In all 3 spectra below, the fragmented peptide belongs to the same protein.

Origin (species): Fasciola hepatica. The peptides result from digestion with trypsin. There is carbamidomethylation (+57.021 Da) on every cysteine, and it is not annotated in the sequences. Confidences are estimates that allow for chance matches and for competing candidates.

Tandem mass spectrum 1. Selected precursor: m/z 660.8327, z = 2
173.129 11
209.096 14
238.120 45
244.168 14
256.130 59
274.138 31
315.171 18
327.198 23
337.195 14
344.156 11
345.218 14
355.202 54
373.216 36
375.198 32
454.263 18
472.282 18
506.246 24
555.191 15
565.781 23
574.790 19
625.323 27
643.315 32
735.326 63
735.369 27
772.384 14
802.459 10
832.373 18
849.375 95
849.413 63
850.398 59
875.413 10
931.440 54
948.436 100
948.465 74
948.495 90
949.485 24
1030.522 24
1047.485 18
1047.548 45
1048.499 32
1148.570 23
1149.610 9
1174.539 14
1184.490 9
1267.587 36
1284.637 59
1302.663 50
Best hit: ATTVVNTQMNNK - 0.99
Assignments:
b3-18 256.13
b3 274.14
int NTQ 344.16
b4-18 355.20
y3 375.20
b5-18 454.26
b5 472.28
y4 506.25
y10-18^2+ 565.78
y10^2+ 574.79
y11^2+ 625.32
y7-17 832.37
y7 849.38
y8-17 931.44
y8 948.47
y10 1148.57
b11 1174.54

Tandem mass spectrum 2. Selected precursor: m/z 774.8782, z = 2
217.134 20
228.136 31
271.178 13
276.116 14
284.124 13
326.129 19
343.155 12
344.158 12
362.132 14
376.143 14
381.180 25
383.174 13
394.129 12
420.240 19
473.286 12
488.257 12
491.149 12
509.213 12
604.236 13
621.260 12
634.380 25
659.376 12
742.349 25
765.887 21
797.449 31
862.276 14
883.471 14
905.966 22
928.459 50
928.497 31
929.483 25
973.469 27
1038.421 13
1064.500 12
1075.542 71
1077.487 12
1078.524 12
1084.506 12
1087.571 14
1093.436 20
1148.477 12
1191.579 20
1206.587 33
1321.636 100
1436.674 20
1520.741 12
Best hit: INDMFMYTLSSVK - 0.99
Assignments:
b2 228.14
b3-17 326.13
b3 343.16
y4 420.24
b5-17 604.24
b5 621.26
y6 634.38
y7 797.45
y8 928.50
y9 1075.54
y10 1206.59
y11 1321.64

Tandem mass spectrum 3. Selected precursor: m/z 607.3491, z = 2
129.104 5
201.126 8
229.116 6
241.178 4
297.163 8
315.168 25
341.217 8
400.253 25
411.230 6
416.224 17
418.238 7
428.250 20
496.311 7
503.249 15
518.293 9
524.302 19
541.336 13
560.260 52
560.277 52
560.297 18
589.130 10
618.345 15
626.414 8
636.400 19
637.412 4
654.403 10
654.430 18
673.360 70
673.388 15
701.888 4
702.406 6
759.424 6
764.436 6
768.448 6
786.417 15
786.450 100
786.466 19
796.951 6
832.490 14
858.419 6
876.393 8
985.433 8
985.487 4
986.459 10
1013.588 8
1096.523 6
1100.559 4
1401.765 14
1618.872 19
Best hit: LSNILLGSPGSR - 0.99
Assignments:
b2 201.13
b3 315.17
int NIL 341.22
b4-17 411.23
y4 416.22
b4 428.25
y5 503.25
b5-17 524.30
b5 541.34
y6 560.28
b6-18 636.40
b6 654.43
y7 673.36
y8-18 768.45
y8 786.45
y10 1013.59

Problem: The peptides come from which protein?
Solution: Multi-domain cystatin (D915_004028, A0A4E0RCV5).

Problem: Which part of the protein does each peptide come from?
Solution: INDMFMYTLSSVK (346-358), LSNILLGSPGSR (433-444), ATTVVNTQMNNK (802-813).

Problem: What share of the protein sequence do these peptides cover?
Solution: 2% of the sequence (37 out of 1499 residues).